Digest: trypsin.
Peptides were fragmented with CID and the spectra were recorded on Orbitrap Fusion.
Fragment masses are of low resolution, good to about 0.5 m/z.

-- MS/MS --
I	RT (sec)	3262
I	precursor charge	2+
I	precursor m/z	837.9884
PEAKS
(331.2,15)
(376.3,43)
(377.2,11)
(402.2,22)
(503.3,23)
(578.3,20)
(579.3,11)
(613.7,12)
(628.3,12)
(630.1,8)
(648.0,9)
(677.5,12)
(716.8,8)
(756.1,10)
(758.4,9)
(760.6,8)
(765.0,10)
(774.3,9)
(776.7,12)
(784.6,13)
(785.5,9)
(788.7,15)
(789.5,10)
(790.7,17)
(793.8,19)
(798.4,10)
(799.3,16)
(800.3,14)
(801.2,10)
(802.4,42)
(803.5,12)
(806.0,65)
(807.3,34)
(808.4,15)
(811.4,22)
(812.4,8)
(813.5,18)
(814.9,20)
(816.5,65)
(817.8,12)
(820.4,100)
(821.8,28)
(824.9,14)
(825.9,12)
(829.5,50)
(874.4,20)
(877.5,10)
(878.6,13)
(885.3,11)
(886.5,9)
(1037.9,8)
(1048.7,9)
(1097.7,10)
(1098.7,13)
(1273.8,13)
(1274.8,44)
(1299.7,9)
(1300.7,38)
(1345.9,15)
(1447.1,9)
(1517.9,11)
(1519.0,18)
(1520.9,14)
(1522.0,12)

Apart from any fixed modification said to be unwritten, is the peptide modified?
Yes: a TMT 6/10/11-plex tag on the N-terminus, acetylation on K5 and a TMT 6/10/11-plex tag on K11.

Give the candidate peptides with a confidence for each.
[TMT6plex]-TAPEK[Acetyl]SLVSDK[TMT6plex] - 99%

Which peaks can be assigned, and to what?
376.3 (y(1)); 402.2 (b(2)); 578.3 (y(3)); 331.2 (b(1)); 1273.8 (y(9)); 628.3 (b(4)); 677.5 (y(4)); 885.3 (b(6)); 377.2 (y(1) 13C); 1097.7 (b(8)); 798.4 (b(5)); 877.5 (y(6)); 1299.7 (b(10))

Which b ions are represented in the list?
b1, b2, b4, b5, b6, b8 and b10.